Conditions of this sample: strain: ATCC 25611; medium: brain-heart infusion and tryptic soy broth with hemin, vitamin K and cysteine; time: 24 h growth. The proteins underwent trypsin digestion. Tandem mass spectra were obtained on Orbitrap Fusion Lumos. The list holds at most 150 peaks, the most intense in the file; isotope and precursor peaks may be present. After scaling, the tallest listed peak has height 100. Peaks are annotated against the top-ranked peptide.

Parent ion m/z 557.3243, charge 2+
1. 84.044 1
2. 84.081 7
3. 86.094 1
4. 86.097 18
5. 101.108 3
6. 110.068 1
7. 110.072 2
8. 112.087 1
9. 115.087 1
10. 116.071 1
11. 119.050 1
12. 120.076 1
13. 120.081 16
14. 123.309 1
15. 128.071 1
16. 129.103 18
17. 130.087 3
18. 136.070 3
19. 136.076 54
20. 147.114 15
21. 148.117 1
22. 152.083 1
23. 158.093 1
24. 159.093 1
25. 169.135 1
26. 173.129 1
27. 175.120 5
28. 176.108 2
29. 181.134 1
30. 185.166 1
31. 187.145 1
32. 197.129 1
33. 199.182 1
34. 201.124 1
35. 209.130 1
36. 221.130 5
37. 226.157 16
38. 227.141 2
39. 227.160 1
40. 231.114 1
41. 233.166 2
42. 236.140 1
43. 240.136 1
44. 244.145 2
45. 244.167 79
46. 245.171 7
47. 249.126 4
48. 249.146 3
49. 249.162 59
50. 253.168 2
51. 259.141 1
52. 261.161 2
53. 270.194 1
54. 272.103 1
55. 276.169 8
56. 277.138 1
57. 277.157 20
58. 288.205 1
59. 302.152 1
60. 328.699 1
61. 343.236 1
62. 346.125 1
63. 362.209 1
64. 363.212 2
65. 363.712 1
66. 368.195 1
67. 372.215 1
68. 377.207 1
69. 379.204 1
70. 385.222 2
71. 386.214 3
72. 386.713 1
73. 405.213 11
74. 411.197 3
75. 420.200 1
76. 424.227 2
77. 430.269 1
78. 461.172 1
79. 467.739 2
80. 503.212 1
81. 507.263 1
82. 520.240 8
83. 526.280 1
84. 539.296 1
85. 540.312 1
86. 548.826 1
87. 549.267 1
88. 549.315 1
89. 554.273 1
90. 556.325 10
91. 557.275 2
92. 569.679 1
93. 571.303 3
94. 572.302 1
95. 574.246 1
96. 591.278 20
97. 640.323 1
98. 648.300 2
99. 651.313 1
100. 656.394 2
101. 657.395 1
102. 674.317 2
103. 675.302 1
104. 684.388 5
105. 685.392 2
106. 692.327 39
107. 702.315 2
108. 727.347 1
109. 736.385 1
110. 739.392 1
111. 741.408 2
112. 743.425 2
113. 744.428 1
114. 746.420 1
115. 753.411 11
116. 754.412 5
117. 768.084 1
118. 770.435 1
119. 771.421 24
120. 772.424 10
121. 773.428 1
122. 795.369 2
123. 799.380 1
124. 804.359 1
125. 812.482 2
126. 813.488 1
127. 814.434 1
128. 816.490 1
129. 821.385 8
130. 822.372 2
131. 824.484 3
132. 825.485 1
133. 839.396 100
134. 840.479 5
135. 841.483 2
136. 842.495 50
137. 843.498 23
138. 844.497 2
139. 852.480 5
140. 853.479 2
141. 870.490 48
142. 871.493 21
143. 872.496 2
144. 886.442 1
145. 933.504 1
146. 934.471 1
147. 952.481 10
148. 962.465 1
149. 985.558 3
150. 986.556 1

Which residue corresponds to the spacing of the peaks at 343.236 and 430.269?
Spacing 87.033 -> serine (S), residue mass 87.032.

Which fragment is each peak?
y1 (147.11); y2 (244.17); y3 (343.24); y4 (430.27); b2 (270.19); b3 (385.22); b4 (571.30); b5 (684.39); b6 (771.42); b6(2+) (386.21); b7 (870.49); y1-H2O (129.10); y1-NH3 (130.09); y2-H2O (226.16); y2-NH3 (227.14); b2-NH3 (253.17); b3-NH3 (368.20); b4-NH3 (554.27); b6-H2O (753.41); b6-H2O(2+) (377.21); b7-H2O (852.48); a5 (656.39); a6 (743.43); a7 (842.50); imm K-NH3 (84.08); imm L/I (86.10); imm K (101.11); imm R-NH3 (112.09); imm W (159.09); y1+i (148.12); y2-H2O+i (227.16); y2+i (245.17); b6(2+)+i (386.71); b4+i (572.30); a5+i (657.40); b5+i (685.39); a6+i (744.43); b6-H2O+i (754.41); b6+i (772.42); b6+2i (773.43); a7+i (843.50); a7+2i (844.50); b7-H2O+i (853.48); b7+i (871.49); b7+2i (872.50)

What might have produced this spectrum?
LRDWISVPK [99%]
Probable co-eluting peptide: YLFTADETR (2+), giving y1 (175.12); y2 (276.17); b2 (277.16); y3 (405.21); b3 (424.23); y4 (520.24); y5 (591.28); y6 (692.33); y7 (839.40); y8 (952.48)